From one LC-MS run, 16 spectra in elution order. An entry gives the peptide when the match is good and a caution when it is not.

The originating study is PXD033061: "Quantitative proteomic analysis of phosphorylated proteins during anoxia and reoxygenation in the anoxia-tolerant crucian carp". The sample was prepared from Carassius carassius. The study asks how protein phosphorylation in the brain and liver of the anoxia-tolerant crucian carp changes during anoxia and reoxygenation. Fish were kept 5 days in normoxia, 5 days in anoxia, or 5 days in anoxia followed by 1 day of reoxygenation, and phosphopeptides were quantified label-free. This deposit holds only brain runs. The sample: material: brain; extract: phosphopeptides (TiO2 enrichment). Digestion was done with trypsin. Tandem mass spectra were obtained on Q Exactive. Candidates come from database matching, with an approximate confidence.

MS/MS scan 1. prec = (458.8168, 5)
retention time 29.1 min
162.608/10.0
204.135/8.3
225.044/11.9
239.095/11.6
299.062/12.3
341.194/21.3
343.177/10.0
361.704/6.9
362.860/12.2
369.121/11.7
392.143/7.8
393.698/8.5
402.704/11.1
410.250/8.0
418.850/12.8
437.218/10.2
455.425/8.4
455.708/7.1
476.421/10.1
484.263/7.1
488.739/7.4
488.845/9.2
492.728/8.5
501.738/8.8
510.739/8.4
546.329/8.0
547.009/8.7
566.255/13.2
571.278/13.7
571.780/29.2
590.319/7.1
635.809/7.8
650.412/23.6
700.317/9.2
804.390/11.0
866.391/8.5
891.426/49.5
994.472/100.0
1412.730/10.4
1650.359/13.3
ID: KHSHLFEDFEESGYKDHGK
Conf.: fairly high
Lower-ranked matches: n/a
PTMs: none
Bonds covered: 7 of 18
Stretches of unproven order: K1-D8, G13-D16, G18-K19
Annotated peaks:
y2 204.135
y3 341.194
int(FED) 392.143
y7-H2O++ 393.698
y7++ 402.704
y8-H2O++ 437.218
b8-H2O++ 488.739
y9-H2O++ 501.738
y9++ 510.739
y10-H2O++ 566.255
b9++ 571.278
b11++ 700.317
y7 804.390
y8 891.426
b8 994.472

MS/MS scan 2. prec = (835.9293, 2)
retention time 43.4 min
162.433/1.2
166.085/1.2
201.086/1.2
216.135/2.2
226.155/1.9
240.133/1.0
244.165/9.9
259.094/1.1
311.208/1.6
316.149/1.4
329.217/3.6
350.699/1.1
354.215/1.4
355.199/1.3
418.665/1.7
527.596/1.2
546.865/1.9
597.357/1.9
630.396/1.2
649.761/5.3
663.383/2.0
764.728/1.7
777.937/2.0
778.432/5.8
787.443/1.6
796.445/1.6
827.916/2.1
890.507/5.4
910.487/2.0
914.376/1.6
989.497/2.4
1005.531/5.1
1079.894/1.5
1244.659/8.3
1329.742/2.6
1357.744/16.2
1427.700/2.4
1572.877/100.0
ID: SKIGS(ph)IDNIKYQPK
Conf.: fairly high
Lower-ranked matches: n/a
PTMs: phosphorylation on S5
Bonds covered: 6 of 13
Protein: Microtubule-associated protein (LOC113108378, A0A6P6Q501)
Stretches of unproven order: S1-K2, G4-I6, N8-I9, K10-Q12, P13-K14
Annotated peaks:
b2 216.135
y2-H2O 226.155
y2 244.165
b3-H2O 311.208
b3 329.217
y3-H2O 354.215
y3-NH3 355.199
y5 663.383
y7 890.507
b9-H3PO4 910.487
y8 1005.531
y11-H3PO4 1244.659
b12-H3PO4 1329.742
y12-H3PO4 1357.744
b12 1427.700

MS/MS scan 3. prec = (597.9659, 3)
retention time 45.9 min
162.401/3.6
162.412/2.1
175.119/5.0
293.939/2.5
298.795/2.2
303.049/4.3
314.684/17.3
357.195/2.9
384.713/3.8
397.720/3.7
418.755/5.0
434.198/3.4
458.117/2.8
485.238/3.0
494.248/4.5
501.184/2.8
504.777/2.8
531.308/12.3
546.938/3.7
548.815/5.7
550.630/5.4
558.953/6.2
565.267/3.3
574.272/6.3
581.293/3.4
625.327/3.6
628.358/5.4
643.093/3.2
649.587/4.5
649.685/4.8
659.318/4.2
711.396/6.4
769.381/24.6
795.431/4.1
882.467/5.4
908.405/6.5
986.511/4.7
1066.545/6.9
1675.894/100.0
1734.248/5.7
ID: RPEIESGITT(ph)PPKMR
Conf.: fairly high
Lower-ranked matches: RPEIESGIT(ph)TPPKMR (very low)
Too few site-determining ions to place the modification firmly.
PTMs: phosphorylation on T10
Bonds covered: 6 of 14
Protein: Neurofibromin (nf1b, A0A6P6KX45)
Stretches of unproven order: R1-E5, S6-G7, T9-T10, P12-M14
Annotated peaks, assuming the first:
y1 175.119
y5++ 314.684
int(PKM) 357.195
y4 531.308
b5 625.327
y5 628.358
y6-H3PO4 711.396
b7 769.381
b8 882.467
b10-H3PO4 1066.545

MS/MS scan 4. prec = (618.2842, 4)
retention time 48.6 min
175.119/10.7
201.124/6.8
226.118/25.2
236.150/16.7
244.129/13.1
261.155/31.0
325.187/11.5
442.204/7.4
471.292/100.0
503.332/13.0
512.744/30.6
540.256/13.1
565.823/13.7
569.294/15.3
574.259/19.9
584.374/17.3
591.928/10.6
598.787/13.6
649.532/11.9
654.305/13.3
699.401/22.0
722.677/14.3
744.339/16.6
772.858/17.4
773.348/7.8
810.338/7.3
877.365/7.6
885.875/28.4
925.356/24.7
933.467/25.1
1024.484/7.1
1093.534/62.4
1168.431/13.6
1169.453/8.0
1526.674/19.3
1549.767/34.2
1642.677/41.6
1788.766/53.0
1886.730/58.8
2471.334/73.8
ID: KS(ph)STSKGGVHFTDDDEDIPINK
Conf.: very low
Lower-ranked matches: KSSTS(ph)KGGVHFTDDDEDIPINK (very low); KSS(ph)TSKGGVHFTDDDEDIPINK (very low); KSST(ph)SKGGVHFTDDDEDIPINK (very low)
Too few site-determining ions to place the modification firmly.
Protein: UPF0687 protein C20orf27 homolog (LOC113079383, A0A6P6NGY7)
Annotated peaks, assuming the first:
y4++ 236.150
y2-NH3 244.129
y2 261.155
int(PIN) 325.187
y4 471.292
y5 584.374
y6 699.401
b15-H3PO4++ 772.858
b16-H2O++ 877.365
b15 1642.677
b17-H3PO4 1788.766
b17 1886.730

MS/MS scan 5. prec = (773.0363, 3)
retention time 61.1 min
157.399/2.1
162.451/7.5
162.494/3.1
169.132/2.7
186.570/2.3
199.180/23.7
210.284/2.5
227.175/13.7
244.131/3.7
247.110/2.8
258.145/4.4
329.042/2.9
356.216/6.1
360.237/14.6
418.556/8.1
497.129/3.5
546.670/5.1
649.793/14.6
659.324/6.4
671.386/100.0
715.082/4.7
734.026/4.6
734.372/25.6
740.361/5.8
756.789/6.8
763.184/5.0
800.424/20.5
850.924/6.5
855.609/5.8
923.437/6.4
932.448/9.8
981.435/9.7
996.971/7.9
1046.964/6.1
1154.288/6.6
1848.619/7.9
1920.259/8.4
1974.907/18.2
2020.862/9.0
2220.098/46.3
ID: LLEYLDKTSSS(ph)EAEPVDKGR
Conf.: very low
Lower-ranked matches: LLEYLDKTSS(ph)SEAEPVDKGR (very low); LLEYLDKTS(ph)SSEAEPVDKGR (very low); LLEYLDKT(ph)SSSEAEPVDKGR (very low)
Too few site-determining ions to place the modification firmly.
Annotated peaks, assuming the first:
a2 199.180
b2 227.175
int(DK) 244.131
b3 356.216
y3 360.237
int(S(ph)EAE) 497.129
y6 671.386
y7 800.424
y16-H3PO4++ 850.924
y17-H3PO4++ 932.448
y17++ 981.435
y18-H3PO4++ 996.971

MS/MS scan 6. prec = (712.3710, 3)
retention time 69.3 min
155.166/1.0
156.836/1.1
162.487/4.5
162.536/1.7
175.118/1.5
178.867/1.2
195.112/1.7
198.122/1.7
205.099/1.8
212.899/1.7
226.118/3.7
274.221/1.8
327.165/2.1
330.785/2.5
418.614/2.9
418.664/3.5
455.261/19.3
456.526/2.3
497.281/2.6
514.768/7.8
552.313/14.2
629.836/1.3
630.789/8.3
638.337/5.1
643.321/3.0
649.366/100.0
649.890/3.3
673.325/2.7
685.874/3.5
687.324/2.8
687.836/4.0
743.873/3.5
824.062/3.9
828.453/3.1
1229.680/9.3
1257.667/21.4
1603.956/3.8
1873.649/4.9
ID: DKPRPQSS(ph)GGLGLLPPPPGGK
Conf.: low
Lower-ranked matches: DKPRPQS(ph)SGGLGLLPPPPGGK (low)
Too few site-determining ions to place the modification firmly.
Protein: Adaptin ear-binding coat-associated protein 1 (necap1, A0A6P6RJK6)
Annotated peaks, assuming the first:
int(PP) 195.112
b2-H2O 226.118
y5 455.261
b4 497.281
y6 552.313
b12++ 630.789
b13-H3PO4++ 638.337
y7 649.366
b13++ 687.324
b14++ 743.873

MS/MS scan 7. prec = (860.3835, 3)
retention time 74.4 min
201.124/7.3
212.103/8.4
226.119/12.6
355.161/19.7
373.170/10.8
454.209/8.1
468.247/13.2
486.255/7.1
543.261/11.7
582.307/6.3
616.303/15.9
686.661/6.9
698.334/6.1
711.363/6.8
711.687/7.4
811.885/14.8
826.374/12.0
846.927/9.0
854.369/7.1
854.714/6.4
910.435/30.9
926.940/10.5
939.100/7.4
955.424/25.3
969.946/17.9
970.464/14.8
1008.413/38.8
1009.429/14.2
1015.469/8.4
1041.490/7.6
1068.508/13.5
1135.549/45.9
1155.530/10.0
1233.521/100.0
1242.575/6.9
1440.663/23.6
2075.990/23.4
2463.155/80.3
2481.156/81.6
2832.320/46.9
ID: EYLHSAGTIS(ph)PTSSLEEDKC(cam)FK
Conf.: fairly high
Lower-ranked matches: n/a
PTMs: phosphorylation on S10 and carbamidomethylation on C20
Bonds covered: 9 of 21
Stretches of unproven order: E1-H4, S5-S10, P11-T12, E17-D18, C20-K22
Annotated peaks:
int(EDK-H2O) 355.161
int(EDK) 373.170
y3 454.209
int(PTSSL) 486.255
b4 543.261
y4 582.307
y14-H3PO4++ 811.885
y6 826.374
precursor-H2O+++ 854.369
precursor-NH3+++ 854.714
y7 955.424
y18-H3PO4++ 969.946
b10-H3PO4 1041.490
y8 1068.508
y9 1155.530
y10 1242.575
y12 1440.663
y19-H3PO4 2075.990

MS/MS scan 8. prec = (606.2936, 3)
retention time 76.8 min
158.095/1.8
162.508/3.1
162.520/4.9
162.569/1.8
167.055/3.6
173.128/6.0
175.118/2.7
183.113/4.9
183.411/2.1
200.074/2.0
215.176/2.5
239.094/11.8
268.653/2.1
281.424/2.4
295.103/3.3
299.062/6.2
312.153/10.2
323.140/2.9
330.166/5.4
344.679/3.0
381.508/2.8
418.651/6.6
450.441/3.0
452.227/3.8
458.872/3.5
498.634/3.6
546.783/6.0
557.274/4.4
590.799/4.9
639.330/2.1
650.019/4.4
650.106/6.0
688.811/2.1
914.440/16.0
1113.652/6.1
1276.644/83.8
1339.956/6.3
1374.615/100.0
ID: ISELPPVS(ph)PEHVGGYR
Conf.: fairly high
Lower-ranked matches: n/a
PTMs: phosphorylation on S8
Bonds covered: 6 of 15
Protein: Calcium-binding mitochondrial carrier protein Aralar1-like (LOC113050962, A0A6P6KDY6)
Stretches of unproven order: I1-E3, P5-S8, P9-E10, H11-V12, G13-Y15
Annotated peaks:
y1-NH3 158.095
a2 173.128
y1 175.118
b2-H2O 183.113
b3-H2O 312.153
b3 330.166
y6++ 344.679
y4 452.227
y8 914.440
y12-H3PO4 1276.644
y12 1374.615

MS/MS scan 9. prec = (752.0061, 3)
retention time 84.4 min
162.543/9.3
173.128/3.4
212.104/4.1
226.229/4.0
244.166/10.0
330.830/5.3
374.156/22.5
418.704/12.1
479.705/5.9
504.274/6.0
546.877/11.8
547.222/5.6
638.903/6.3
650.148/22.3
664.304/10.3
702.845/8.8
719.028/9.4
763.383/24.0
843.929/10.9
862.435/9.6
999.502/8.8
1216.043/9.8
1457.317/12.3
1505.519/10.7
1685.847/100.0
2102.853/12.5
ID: ASDS(ph)PPKLNEDSAVVC(cam)EISR
Conf.: low
Lower-ranked matches: ASDSPPKLNEDS(ph)AVVC(cam)EISR (very low); AS(ph)DSPPKLNEDSAVVC(cam)EISR (very low)
Too few site-determining ions to place the modification firmly.
Protein: Uncharacterized protein LOC113114081 (LOC113114081, A0A6P6QT67)
Annotated peaks, assuming the first:
y4 504.274
y5 664.304
y6 763.383
y7 862.435
y18-H3PO4++ 999.502

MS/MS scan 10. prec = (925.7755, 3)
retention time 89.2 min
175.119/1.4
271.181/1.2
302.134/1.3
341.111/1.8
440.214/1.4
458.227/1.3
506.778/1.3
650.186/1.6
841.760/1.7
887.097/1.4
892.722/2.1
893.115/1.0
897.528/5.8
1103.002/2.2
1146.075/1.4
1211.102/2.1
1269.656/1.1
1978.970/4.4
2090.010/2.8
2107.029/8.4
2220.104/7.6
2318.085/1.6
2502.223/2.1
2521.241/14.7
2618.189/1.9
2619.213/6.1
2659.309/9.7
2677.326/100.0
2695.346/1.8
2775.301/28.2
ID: GVTEAIQS(ph)FSYRSQEDLNEPIRR
Conf.: very low
Lower-ranked matches: GVTEAIQSFS(ph)YRSQEDLNEPIRR (very low); GVTEAIQSFSYRS(ph)QEDLNEPIRR (very low)
Too few site-determining ions to place the modification firmly.
Annotated peaks, assuming the first:
y1 175.119
y4++ 271.181
int(TEA) 302.134
b5-H2O 440.214
b5 458.227
y8++ 506.778
precursor-H3PO4+++ 893.115
y7 897.528
y17++ 1103.002
y19-H3PO4++ 1146.075
y10 1269.656
y16-H3PO4 1978.970
y17-H3PO4 2107.029
y18-H3PO4 2220.104
y18 2318.085
y21-H3PO4 2521.241
y21 2619.213
precursor 2775.301

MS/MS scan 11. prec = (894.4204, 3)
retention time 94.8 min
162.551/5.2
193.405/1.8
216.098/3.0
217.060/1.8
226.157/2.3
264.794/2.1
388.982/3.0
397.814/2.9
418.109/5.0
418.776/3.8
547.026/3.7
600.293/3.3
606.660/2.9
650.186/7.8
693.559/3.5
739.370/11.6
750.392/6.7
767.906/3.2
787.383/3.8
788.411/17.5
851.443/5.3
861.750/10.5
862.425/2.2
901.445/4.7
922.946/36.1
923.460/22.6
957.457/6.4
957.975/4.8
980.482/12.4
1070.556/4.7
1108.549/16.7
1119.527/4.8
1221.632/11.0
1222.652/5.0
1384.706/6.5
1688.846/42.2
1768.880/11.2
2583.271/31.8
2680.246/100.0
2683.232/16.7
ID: SGAQTPKS(ph)PPEHYLQETPLMFSR
Conf.: medium
Lower-ranked matches: SGAQT(ph)PKSPPEHYLQETPLMFSR (very low)
Too few site-determining ions to place the modification firmly.
Annotated peaks, assuming the first:
b3 216.098
b12-H3PO4++ 600.293
b8-H3PO4 739.370
y6 750.392
y7 851.443
precursor-H3PO4+++ 861.750
y15++ 922.946
y16-H3PO4++ 957.457
y8 980.482
y9 1108.549
y10 1221.632
y11 1384.706

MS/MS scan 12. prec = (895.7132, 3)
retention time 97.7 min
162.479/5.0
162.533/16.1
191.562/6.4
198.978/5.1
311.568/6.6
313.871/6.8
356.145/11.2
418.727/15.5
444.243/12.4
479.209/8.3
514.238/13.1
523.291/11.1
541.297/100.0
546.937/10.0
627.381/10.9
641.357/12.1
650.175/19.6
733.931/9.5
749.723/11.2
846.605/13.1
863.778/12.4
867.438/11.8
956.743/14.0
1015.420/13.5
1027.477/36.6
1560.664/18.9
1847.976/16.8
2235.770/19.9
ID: KAGLASVFNEDDDS(ph)EPEEMPPEAK
Conf.: low
Lower-ranked matches: KAGLAS(ph)VFNEDDDSEPEEMPPEAK (very low)
Too few site-determining ions to place the modification firmly.
Annotated peaks, assuming the first:
int(EPE) 356.145
y4 444.243
y9++ 514.238
y5-H2O 523.291
y5 541.297
b7 627.381
y9 1027.477
b15-H3PO4 1560.664

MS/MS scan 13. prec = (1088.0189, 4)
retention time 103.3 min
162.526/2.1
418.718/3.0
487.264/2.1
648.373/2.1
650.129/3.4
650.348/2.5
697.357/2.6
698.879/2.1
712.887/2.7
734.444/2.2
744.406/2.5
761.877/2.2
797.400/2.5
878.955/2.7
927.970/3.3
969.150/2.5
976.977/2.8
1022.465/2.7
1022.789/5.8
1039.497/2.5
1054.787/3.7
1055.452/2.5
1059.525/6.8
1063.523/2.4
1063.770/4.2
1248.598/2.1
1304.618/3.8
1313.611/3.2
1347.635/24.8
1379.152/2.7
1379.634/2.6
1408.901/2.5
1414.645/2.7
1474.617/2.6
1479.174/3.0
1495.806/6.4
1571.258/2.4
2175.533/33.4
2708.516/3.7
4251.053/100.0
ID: LRAGS(ph)LHKHELAEAMEVEQEGLVEHQPLEQDDLNFEK
Conf.: low
Lower-ranked matches: n/a
Annotated peaks:
b12-H3PO4++ 648.373
y5 650.348
b12++ 697.357
b13-H3PO4++ 712.887
b13++ 761.877
b14++ 797.400
b17-H3PO4++ 927.970
b17++ 976.977
precursor-H3PO4++++ 1063.523
precursor-H3PO4++++ 13C 1063.770
y21++ 1248.598
b23++ 1304.618
y11 1347.635
b14-H3PO4 1495.806

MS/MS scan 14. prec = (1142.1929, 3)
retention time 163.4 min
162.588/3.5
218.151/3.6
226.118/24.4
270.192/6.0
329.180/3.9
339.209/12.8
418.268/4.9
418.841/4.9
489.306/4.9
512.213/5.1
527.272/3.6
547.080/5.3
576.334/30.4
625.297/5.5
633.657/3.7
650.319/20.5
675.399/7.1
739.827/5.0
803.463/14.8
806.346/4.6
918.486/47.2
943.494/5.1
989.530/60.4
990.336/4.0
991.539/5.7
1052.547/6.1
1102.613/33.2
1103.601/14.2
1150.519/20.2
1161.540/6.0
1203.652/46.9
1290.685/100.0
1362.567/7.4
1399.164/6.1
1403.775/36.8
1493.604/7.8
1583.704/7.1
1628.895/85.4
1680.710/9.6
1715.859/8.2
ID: RLS(ph)NVSSSGS(ph)INMTDSPQLSTLADQVSASLAK
Conf.: very low
Lower-ranked matches: RLS(ph)NVSSS(ph)GSINMTDSPQLSTLADQVSASLAK (very low); RLSNVS(ph)SSGS(ph)INMTDSPQLSTLADQVSASLAK (very low); RLSNVSS(ph)SGS(ph)INMTDSPQLSTLADQVSASLAK (very low)
Too few site-determining ions to place the modification firmly.
Annotated peaks, assuming the first:
y2 218.151
int(PQ) 226.118
b2 270.192
int(QLS) 329.180
b3-H3PO4 339.209
y4 418.268
y5 489.306
y6 576.334
y7 675.399
y8 803.463
b7-H2O 806.346
y9 918.486
y10 989.530
y11 1102.613
b11-H3PO4 1150.519
y12 1203.652
y13 1290.685
b12 1362.567
y14 1403.775
b13 1493.604
y16 1628.895

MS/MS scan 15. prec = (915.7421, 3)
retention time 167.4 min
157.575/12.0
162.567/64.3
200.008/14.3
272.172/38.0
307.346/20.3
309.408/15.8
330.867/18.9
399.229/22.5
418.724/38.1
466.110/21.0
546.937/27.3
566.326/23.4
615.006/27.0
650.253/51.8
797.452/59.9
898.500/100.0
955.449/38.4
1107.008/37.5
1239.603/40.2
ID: SNSSDIT(ph)PPVLSAMS(ph)EATPVSIEPR
Conf.: very low
Lower-ranked matches: S(ph)NSSDITPPVLSAMS(ph)EATPVSIEPR (very low); SNSS(ph)DITPPVLSAMS(ph)EATPVSIEPR (very low); SNS(ph)SDITPPVLSAMS(ph)EATPVSIEPR (very low)
Too few site-determining ions to place the modification firmly.
Annotated peaks, assuming the first:
y2 272.172
y7++ 399.229
y7 797.452
y8 898.500

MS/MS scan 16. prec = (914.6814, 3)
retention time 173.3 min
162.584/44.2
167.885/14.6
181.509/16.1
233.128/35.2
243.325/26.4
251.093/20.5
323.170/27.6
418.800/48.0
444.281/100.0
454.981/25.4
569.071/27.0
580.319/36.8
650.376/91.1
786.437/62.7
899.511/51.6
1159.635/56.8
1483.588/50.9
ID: (pyro)-QGSIDS(ph)DMEDS(ph)DC(cam)PYIENVPSIK
Conf.: very low
Lower-ranked matches: (pyro)-QGS(ph)IDS(ph)DMEDSDC(cam)PYIENVPSIK (very low); (pyro)-QGS(ph)IDSDMEDS(ph)DC(cam)PYIENVPSIK (very low)
Too few site-determining ions to place the modification firmly.
Annotated peaks, assuming the first:
y4 444.281
y10++ 580.319
y7 786.437
y8 899.511
y10 1159.635